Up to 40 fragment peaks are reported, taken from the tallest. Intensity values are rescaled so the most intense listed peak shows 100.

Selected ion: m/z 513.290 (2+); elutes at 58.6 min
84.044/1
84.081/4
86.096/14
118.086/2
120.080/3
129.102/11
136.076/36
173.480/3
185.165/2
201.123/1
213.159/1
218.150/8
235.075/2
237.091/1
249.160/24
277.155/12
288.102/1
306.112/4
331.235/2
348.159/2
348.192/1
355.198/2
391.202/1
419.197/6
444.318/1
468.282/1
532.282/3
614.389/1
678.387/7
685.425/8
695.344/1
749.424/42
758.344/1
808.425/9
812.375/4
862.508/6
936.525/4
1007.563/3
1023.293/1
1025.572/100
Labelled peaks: 218.150 y2 | 331.235 y3 | 444.318 y4 | 678.387 y6 | 749.424 y7 | 862.508 y8 | 277.155 b2 | 348.192 b3 | 695.344 b6 | 808.425 b7 | 936.525 b8 | 201.123 y2-17 | 614.389 y6-64 | 685.425 y7-64 | 249.160 a2 | 1025.572 precursor | 235.075 int(SM[+15.9949]) | 288.102 int(ASM[+15.9949]-18) | 306.112 int(ASM[+15.9949]) | 348.159 int(SM[+15.9949]L) | 419.197 int(LASM[+15.9949]) | 84.081 Imm-K-17 | 86.096 Imm-L/I | 136.076 Imm-Y
Ranking:
  YLASM[+15.9949]LIKA (0.99)
Mods: oxidation on M5; Matched intensity: 88%; Taxon: Homo sapiens; Order not shown by the fragments: S4-M5

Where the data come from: Organism(s): Homo sapiens. Protease digestion: not performed. Instrument of acquisition: Orbitrap Fusion.